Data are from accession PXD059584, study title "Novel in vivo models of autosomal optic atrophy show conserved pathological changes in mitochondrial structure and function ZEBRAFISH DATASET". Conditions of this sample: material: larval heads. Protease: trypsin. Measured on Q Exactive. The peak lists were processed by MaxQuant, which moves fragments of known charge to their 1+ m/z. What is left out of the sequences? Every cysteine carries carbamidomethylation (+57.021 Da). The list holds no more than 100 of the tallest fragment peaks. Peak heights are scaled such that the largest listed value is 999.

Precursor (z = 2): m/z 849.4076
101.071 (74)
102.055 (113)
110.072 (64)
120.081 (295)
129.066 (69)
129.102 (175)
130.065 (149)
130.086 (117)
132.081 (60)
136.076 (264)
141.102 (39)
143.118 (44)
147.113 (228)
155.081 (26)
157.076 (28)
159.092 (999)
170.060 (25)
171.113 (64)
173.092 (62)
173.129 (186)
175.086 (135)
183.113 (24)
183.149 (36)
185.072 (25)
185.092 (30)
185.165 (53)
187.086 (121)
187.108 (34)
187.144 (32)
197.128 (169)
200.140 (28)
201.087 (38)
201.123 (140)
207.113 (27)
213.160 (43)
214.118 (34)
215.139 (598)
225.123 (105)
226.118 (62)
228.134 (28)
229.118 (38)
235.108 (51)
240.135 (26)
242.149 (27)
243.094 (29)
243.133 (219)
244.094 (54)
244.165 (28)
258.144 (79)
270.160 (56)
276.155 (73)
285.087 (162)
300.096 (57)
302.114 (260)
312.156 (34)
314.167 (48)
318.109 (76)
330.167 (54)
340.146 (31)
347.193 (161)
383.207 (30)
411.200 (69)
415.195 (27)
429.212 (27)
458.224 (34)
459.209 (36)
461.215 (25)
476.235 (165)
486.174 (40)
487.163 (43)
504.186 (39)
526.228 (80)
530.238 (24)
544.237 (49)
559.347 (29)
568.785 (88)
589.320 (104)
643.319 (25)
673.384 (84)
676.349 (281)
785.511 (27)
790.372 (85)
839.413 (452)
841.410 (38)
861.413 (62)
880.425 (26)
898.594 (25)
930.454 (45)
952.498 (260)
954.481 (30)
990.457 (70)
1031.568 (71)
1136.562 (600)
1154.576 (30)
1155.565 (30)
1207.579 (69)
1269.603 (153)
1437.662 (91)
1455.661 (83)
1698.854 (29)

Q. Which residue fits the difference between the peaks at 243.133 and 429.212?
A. Gap 186.079: tryptophan (W), residue mass 186.079.

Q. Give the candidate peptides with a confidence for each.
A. ELWDW[+15.9949]LYSLEAEK 0.90

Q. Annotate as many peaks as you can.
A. y1 at 147.113; y2 at 276.155; y3 at 347.193; y4 at 476.235; y5 at 589.320; y6 at 676.349; y7 at 839.413; y8 at 952.498; y9 at 1154.576; y10 at 1269.603; y11 at 1455.661; b2 at 243.133; b3 at 429.212; b4 at 544.237; y1-H2O at 129.102; y1-NH3 at 130.086; y2-H2O at 258.144; y3-NH3 at 330.167; y4-H2O at 458.224; y4-NH3 at 459.209; y9-H2O at 1136.562; y9-H2O^2+ at 568.785; y11-H2O at 1437.662; b2-H2O at 225.123; b3-H2O at 411.200; b4-H2O at 526.228; a1 at 102.055; a2 at 215.139; int(EA-CO) at 173.092; int(SL-CO) at 173.129; int(SL-H2O) at 183.113; int(EA) at 201.087; int(SL) at 201.123; int(WD) at 302.114; int(DW[+15.9949]) at 318.109; int(LWD) at 415.195; int(WDW[+15.9949]) at 504.186; Imm-Y at 136.076; Imm-W at 159.092

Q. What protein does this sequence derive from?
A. Troponin T type 3b (Skeletal, fast) isoform X2 (tnnt3b, A0AB32TXX1), residues 247 to 259.